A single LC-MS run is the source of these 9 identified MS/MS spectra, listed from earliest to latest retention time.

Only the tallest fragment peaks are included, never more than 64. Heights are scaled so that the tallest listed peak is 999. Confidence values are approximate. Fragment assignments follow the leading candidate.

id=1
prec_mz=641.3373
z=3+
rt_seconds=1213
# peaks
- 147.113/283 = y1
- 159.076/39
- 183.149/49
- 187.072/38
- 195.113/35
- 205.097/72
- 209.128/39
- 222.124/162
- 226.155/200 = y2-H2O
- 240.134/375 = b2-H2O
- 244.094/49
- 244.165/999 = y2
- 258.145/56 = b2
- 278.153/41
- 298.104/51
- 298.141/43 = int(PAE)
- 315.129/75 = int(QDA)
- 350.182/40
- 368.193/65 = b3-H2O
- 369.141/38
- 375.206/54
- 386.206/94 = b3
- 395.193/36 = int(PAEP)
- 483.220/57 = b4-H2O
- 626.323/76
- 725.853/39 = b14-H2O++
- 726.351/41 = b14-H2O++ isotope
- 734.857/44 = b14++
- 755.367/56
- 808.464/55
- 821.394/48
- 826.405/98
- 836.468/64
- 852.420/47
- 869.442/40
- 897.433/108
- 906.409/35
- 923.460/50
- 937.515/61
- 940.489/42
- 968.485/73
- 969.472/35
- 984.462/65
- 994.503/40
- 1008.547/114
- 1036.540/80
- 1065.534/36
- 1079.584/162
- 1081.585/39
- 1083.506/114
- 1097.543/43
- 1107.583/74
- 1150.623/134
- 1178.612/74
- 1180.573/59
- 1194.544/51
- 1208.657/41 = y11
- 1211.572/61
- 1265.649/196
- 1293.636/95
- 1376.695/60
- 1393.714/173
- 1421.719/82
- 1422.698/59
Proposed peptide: EKQDAAAETARPAEPIPK (fairly high, 90%)
Mods: none; Precursor mass error: -0.2 ppm

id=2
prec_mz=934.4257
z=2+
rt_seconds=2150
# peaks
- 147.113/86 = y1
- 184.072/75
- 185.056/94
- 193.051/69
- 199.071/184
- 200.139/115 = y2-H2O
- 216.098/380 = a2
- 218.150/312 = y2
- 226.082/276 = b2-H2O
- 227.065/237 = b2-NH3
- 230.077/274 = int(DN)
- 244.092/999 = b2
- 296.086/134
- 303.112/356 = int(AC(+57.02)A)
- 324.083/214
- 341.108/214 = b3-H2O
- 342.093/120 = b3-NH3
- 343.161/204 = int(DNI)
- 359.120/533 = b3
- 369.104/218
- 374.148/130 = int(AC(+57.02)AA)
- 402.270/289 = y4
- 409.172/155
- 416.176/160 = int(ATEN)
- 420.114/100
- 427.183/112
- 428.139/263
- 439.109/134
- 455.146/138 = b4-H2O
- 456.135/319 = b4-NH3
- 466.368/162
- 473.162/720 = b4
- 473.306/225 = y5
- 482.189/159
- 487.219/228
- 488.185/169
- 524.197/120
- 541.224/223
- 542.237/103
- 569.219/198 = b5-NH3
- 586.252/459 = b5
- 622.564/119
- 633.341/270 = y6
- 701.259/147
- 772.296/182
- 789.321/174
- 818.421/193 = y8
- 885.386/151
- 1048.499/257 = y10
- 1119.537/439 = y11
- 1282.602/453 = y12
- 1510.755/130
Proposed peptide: NEDNIYATENAC(+57.02)AAIAK (high, 99%)
Mods: carbamidomethylation on C12; Precursor mass error: -2.6 ppm

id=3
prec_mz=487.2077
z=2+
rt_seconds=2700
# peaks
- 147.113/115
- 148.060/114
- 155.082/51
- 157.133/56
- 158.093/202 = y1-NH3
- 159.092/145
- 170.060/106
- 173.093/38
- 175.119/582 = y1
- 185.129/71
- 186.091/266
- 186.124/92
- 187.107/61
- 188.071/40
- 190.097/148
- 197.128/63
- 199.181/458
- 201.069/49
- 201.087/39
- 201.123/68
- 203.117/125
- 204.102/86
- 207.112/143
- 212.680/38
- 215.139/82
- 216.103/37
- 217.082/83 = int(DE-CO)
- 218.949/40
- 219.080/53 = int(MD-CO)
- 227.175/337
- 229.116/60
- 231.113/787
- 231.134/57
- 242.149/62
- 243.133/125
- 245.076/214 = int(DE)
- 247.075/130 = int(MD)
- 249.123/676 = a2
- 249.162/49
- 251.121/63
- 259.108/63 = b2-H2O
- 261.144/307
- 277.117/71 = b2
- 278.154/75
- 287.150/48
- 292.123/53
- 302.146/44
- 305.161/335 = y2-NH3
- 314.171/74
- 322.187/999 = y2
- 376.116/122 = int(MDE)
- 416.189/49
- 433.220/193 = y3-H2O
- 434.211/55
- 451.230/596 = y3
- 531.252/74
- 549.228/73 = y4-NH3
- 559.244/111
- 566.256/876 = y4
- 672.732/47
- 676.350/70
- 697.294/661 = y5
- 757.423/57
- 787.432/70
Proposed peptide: EFMDEFR (high, 99%)
Mods: none; Precursor mass error: -0.3 ppm

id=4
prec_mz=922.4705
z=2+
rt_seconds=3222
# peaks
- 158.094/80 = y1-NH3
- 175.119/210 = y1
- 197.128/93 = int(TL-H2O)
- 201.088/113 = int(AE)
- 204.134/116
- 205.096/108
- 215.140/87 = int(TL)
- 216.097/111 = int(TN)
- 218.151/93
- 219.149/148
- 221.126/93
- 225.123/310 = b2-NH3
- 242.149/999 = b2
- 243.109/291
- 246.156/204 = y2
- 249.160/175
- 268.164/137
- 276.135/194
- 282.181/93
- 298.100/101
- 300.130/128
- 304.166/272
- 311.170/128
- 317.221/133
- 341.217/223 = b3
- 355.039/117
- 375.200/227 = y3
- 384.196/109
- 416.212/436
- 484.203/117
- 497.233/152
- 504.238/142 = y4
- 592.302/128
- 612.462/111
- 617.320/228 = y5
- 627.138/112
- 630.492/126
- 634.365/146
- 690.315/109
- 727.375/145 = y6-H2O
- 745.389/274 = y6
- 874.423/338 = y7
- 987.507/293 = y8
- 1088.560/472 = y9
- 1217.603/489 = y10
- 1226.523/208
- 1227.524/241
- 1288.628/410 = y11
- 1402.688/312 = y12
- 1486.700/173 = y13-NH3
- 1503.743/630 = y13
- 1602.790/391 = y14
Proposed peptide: LQVTNAETLEQLEEAR (high, 99%)
Mods: none; Precursor mass error: -3.2 ppm

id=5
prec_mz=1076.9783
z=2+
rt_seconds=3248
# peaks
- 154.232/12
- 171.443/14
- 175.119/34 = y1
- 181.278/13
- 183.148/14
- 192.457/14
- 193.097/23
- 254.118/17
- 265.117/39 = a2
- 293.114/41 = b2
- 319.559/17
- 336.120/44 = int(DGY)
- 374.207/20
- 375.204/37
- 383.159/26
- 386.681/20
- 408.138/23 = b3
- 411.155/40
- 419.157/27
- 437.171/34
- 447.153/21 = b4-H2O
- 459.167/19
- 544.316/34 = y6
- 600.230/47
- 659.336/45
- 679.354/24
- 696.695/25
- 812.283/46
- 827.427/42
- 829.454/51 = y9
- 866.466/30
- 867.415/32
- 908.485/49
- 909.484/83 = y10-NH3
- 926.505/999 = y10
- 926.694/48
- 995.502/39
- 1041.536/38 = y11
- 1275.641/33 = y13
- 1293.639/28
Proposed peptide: YEDGYYSFSDPPSTGLGAAR (fairly high, 90%)
Mods: none; Precursor mass error: +1.6 ppm

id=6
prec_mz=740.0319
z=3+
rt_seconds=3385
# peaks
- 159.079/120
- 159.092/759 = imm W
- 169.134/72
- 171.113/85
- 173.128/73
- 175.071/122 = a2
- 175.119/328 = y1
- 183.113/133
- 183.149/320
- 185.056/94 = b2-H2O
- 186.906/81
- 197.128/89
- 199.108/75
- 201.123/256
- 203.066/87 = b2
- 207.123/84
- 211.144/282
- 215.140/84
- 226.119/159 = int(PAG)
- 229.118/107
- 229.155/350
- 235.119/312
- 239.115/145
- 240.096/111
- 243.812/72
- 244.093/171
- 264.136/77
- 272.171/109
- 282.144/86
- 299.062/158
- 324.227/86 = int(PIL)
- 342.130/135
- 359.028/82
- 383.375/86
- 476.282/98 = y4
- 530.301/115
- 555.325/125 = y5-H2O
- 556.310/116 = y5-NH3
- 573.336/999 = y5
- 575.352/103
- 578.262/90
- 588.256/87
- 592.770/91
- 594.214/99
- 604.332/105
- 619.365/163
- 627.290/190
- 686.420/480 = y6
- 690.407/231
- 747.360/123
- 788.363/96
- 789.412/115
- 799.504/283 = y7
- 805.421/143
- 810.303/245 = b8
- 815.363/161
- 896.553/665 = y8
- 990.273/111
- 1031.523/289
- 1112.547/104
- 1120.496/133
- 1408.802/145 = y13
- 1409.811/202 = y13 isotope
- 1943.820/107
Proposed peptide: DSGSNDPHPAGTWPILPTTVR (fairly high, 90%)
Mods: none; Precursor mass error: -3.4 ppm

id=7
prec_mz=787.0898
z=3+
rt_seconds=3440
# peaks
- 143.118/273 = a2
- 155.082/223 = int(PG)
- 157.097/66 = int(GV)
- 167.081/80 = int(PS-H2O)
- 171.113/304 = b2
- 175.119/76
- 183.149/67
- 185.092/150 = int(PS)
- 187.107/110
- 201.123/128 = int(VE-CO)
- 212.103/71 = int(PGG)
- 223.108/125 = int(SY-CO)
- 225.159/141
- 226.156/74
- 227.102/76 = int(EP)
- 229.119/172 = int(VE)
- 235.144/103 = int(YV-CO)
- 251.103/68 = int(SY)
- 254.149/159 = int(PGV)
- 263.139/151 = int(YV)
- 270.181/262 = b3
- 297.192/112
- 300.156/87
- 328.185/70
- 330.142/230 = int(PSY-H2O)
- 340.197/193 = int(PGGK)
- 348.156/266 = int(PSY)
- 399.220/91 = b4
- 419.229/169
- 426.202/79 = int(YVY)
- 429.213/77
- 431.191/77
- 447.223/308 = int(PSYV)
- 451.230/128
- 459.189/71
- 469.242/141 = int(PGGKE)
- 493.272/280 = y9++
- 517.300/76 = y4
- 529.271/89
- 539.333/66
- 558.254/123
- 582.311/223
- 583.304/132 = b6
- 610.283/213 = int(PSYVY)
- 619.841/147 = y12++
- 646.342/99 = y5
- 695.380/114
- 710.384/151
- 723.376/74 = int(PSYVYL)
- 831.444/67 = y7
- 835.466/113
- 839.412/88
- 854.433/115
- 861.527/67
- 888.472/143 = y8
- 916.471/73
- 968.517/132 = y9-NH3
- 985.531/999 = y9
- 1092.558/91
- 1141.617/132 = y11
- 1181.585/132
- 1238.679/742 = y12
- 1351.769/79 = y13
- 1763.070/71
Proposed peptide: GLVEPSYVYLPGVPGGKEIQEK (high, 99%)
Mods: none; Precursor mass error: +0.2 ppm

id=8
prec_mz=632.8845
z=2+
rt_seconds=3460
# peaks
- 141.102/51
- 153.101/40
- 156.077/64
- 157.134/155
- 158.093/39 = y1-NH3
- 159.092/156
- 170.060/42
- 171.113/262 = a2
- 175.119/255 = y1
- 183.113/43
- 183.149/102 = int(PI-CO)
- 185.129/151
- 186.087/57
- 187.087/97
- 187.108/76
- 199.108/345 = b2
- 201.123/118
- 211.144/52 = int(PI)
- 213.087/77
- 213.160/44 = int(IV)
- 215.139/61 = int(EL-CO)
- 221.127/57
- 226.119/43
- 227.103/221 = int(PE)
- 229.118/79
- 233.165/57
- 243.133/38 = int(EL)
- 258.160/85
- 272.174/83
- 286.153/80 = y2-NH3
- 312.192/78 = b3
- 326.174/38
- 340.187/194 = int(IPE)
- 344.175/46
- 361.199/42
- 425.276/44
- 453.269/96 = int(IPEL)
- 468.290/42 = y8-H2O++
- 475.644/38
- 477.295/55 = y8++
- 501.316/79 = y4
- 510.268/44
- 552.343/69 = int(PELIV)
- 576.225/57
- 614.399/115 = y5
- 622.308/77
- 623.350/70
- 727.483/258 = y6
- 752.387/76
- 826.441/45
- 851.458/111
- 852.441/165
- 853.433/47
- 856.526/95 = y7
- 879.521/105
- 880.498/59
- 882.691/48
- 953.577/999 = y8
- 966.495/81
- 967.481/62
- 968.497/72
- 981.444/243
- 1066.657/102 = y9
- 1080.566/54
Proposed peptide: TPIPELIVVQR (high, 99%)
Mods: none; Precursor mass error: -0.5 ppm

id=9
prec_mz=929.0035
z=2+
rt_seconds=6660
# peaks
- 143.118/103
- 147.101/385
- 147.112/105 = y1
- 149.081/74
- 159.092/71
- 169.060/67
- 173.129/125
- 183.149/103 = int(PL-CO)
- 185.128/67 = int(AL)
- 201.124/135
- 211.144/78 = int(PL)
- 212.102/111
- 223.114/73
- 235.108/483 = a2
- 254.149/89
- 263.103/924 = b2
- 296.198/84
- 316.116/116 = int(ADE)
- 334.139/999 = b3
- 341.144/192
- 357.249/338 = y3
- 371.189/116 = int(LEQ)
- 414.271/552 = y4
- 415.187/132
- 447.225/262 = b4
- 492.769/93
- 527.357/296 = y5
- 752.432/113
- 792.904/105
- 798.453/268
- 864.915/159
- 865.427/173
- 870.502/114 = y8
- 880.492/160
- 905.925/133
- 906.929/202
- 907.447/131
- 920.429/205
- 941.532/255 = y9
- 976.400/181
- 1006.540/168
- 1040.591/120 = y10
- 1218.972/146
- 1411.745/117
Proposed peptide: DFALLEQVADEVLGPLK (high, 99%)
Mods: none; Precursor mass error: -0.4 ppm

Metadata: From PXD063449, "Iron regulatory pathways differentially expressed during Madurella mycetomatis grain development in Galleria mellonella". The sample derives from Madurella mycetomatis. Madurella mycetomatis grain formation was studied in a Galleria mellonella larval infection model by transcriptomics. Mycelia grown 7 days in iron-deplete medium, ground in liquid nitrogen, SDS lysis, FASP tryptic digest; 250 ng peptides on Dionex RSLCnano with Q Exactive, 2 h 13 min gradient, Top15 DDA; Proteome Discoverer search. Recorded for this sample: strain: MM55; material: mycelia; treatment: iron limitation; time: 7 days; medium: iron-deplete yeast nitrogen base with glucose and glutamine, pH 6.5; extract: SDS lysate, FASP tryptic digest. Protease: trypsin. Acquired on Q Exactive with HCD.